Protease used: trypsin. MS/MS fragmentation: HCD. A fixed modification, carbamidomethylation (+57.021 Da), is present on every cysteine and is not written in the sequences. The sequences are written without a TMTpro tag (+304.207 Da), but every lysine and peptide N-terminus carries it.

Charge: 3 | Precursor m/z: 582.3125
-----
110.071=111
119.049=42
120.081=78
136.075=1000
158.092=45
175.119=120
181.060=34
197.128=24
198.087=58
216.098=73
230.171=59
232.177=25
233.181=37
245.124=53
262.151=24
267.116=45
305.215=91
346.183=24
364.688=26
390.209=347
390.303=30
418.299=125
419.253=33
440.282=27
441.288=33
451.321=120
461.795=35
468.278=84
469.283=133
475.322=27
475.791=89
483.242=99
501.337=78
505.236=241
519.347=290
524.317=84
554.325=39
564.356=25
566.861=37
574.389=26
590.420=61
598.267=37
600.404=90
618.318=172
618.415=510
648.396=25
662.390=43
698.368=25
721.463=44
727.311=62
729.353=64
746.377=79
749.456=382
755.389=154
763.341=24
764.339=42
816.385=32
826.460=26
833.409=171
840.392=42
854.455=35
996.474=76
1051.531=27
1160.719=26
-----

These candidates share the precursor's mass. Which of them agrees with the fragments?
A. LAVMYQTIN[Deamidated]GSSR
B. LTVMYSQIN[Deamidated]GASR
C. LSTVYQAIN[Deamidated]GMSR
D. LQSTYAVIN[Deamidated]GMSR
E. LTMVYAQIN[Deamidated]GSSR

The answer is B. The counts of b and y ions that match are 3 for A, 12 for B, 3 for C, 3 for D and 7 for E.

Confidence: 99%
Matched peaks: 136.075 imm(Y); 158.092 y1-NH3; 175.119 y1; 198.087 int(SQ-H2O); 216.098 int(SQ); 245.124 y2-NH3; 262.151 y2; 305.215 whole tag; 364.688 y7-H2O^2; 390.209 y4; 390.303 a1; 418.299 b1; 501.337 b2-H2O; 505.236 y5; 519.347 b2; 590.420 a3; 600.404 b3-H2O; 618.318 y6; 618.415 b3; 721.463 a4; 729.353 y7-NH3; 746.377 y7; 749.456 b4; 816.385 y8-NH3; 833.409 y8; 996.474 y9